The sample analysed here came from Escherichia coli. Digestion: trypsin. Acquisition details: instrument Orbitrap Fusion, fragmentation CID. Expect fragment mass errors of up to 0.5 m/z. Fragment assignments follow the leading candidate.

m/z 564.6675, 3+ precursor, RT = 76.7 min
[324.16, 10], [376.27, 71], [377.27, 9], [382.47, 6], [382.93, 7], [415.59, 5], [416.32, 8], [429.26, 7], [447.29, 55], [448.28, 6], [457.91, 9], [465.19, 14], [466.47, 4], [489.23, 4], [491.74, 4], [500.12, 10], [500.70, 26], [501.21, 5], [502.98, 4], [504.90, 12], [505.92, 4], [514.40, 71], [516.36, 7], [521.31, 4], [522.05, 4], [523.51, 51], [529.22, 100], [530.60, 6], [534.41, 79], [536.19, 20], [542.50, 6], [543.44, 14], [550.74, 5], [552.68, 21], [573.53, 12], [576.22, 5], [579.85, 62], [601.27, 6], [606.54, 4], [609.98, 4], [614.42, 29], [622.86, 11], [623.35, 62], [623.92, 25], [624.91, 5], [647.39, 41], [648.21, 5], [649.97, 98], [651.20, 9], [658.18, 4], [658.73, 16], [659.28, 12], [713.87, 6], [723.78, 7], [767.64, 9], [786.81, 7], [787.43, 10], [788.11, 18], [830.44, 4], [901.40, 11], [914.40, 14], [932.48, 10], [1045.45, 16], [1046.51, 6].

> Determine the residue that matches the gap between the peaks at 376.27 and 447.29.
The spacing of 71.02 matches alanine (A), whose residue mass is 71.04.

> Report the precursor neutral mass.
With 1.00728 as the proton mass, (m/z − 1.00728) × 3 = 1690.981 Da.

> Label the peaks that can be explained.
mz,ion
376.27,y1 +K(tmt)
447.29,y2 +A
534.41,y3 +S
647.39,y4 +I
324.16,y4^2
489.23,b2 +(tmt)-MQ
932.48,b6
1045.45,b7 +I
523.51,b7^2
579.85,b8^2 +I
623.35,b9^2 +S
658.73,b10^2 +A
429.26,y2-H2O
516.36,y3-H2O
914.40,b6-H2O
457.91,b6-H2O^2
514.40,b7-H2O^2
614.42,b9-H2O^2
649.97,b10-H2O^2
377.27,y1 13C
448.28,y2 13C
648.21,y4 13C
1046.51,b7 13C

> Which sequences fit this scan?
(tmt)-MQQLDSIISAK(tmt)
How sure: 0.99

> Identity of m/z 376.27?
The ion y1 gives the peak at m/z 376.27; it corresponds to the last residue (K), charge 1+.

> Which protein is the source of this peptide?
Inner membrane lipoprotein DcrB (dcrB, P0AEE1), residues 129 to 139.

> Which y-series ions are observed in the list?
y1, y2, y3 and y4.

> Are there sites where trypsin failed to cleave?
None were missed.